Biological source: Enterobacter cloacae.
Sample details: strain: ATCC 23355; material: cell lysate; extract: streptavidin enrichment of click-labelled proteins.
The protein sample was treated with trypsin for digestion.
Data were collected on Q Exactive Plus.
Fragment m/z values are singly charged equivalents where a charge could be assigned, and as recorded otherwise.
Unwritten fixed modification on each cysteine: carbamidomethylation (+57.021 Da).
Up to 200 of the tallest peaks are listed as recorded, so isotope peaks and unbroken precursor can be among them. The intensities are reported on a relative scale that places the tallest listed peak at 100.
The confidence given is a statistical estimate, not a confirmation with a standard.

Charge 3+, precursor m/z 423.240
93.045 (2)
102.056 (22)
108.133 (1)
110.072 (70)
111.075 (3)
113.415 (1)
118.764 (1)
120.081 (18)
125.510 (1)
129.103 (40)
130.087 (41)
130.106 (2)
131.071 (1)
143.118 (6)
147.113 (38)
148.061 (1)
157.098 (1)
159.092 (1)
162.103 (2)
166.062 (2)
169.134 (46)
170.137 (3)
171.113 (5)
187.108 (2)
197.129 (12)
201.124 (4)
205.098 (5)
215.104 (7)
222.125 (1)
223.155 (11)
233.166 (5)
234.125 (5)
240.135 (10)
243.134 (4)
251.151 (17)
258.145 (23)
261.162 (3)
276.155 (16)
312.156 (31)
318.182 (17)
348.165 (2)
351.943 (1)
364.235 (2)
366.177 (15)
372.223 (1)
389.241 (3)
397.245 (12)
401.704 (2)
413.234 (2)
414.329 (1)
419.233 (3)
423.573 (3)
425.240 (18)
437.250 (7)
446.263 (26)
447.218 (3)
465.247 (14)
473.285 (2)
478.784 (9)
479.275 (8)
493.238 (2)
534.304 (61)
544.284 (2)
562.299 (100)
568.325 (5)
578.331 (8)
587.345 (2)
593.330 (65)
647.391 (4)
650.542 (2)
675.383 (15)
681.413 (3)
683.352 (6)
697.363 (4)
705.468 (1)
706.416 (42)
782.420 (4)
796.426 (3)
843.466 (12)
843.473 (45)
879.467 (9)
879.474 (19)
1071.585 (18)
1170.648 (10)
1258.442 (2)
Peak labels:
102.056	immonium E
110.072	immonium H
111.075	immonium H 13C
120.081	immonium F
129.103	y1-H2O+
130.087	y1-NH3+
130.106	y1-H2O+ 13C
143.118	int. GL-CO
147.113	y1+
169.134	a2+
170.137	a2+ 13C
171.113	int. GL
187.108	int. VD-CO
197.129	b2+
205.098	int. FG
215.104	int. VD
223.155	int. LH-CO
233.166	int. IF-CO
243.134	int. LE
251.151	int. LH
258.145	y2-H2O+
261.162	int. IF
276.155	y2+
312.156	b3+
318.182	int. IFG
364.235	int. LHI
366.177	int. DLH
389.241	y3+
397.245	a4+
413.234	y7-H2O++
425.240	b4+
446.263	y4+
465.247	int. VDLH
478.784	y8++
534.304	a5+
544.284	b5-H2O+
562.299	b5+
593.330	y5+
647.391	a6+
675.383	b6+
706.416	y6+
843.473	y7+
879.474	b8+
1071.585	y9+
1170.648	y10+
Putative IDs:
1) PVDLHIFGLEK, confident, 99%
Modifications: none
Matched intensity: 88%
Neutral mass: 1266.698 Da
Residues the ladder does not order: none